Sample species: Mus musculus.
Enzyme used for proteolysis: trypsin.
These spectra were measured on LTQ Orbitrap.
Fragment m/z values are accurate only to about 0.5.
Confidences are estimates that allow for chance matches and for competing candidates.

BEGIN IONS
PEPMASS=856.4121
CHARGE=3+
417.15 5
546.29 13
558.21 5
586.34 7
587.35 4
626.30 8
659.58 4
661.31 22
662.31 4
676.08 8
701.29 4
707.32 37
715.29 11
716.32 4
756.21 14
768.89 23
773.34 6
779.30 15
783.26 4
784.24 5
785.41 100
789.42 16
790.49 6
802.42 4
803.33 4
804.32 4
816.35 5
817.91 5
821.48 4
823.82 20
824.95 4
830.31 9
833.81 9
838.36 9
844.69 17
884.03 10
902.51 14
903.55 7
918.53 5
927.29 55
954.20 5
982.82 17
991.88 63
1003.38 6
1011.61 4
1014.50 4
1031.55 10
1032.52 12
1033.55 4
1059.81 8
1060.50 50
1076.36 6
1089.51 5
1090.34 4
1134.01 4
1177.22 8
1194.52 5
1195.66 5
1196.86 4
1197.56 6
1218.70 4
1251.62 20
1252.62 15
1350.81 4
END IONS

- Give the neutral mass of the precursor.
  2566.214 Da, i.e. (m/z − 1.00728) × 3.

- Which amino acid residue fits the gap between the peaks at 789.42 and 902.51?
  The match is leucine or isoleucine (L/I): gap 113.09, residue mass 113.08.

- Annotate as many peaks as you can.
  417.15 y3; 546.29 y4; 661.31 y5; 789.42 y6; 902.51 y7; 1031.55 y8; 1194.52 y9; 1251.62 y10; 626.30 y10++; 1350.81 y11; 676.08 y11++; 927.29 y16++; 991.88 y17++; 1060.50 y18++; 707.32 y18+++; 756.21 y19+++; 1177.22 y20++; 785.41 y20+++; 586.34 b5; 715.29 b6; 802.42 b7; 1032.52 b9; 1089.51 b10; 833.81 b15++; 954.20 b17++; 1011.61 b18++; 784.24 b7-H2O; 768.89 b14++ or y13++; 662.31 y5 isotope; 716.32 b6 isotope; 790.49 y6 isotope; 903.55 y7 isotope; 1033.55 b9 isotope; 1195.66 y9 isotope; 1252.62 y10 isotope

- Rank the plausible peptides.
  VDSFHESTEGKVGYELKDEIER (0.99)

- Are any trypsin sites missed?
  2, on the C-terminal side of K11 and K17.

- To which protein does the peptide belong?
  U4/U6 small nuclear ribonucleoprotein Prp31 (Prpf31, Q8CCF0), residues 305 to 326.

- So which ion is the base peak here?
  The ion at m/z 785.41 is y20+++, corresponding to the last 20 residues (SFHESTEGKVGYELKDEIER), charge 3+.